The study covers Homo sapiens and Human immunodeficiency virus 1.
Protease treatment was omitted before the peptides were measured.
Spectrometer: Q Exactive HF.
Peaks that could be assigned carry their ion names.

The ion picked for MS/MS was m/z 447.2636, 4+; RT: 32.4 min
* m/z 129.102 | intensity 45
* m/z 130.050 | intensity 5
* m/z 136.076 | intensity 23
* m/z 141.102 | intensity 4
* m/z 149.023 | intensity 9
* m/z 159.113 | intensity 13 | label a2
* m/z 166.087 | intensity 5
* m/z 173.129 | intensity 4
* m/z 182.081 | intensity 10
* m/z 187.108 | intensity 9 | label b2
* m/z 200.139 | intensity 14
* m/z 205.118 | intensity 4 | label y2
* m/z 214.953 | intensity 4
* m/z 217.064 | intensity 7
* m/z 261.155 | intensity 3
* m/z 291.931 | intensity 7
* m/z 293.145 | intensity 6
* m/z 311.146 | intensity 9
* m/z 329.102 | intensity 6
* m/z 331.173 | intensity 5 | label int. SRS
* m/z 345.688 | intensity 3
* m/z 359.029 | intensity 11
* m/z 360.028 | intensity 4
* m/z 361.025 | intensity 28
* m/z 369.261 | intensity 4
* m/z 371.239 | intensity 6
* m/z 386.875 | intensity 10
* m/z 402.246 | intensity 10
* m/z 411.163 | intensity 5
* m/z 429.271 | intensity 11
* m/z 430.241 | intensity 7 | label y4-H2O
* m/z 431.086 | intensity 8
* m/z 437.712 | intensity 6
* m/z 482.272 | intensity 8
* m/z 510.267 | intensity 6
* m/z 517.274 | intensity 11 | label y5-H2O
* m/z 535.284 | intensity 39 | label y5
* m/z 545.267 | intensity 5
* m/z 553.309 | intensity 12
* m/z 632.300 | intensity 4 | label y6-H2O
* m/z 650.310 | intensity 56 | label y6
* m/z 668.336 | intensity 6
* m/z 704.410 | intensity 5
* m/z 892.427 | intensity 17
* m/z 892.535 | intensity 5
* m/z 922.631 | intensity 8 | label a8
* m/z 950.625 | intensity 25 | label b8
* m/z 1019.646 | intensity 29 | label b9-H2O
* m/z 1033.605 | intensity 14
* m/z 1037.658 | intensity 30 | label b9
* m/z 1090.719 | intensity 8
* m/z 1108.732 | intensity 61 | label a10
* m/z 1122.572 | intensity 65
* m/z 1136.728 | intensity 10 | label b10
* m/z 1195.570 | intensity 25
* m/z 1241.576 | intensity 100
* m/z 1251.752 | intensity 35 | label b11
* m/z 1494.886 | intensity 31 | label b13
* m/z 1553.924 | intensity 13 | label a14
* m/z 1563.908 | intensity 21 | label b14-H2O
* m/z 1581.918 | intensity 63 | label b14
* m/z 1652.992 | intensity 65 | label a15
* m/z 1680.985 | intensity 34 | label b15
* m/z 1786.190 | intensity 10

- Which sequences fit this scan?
  * VSPRRKLISVDSRSVS, 99%

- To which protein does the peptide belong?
  Interleukin-21 receptor (IL21R, Q9HBE5, Homo sapiens), residues 169 to 184.

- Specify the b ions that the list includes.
  b2, b8, b9, b10, b11, b13, b14 and b15.

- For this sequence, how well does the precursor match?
  The expected m/z is 447.2628, making the error +1.8 ppm.

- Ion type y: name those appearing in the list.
  y2, y5 and y6.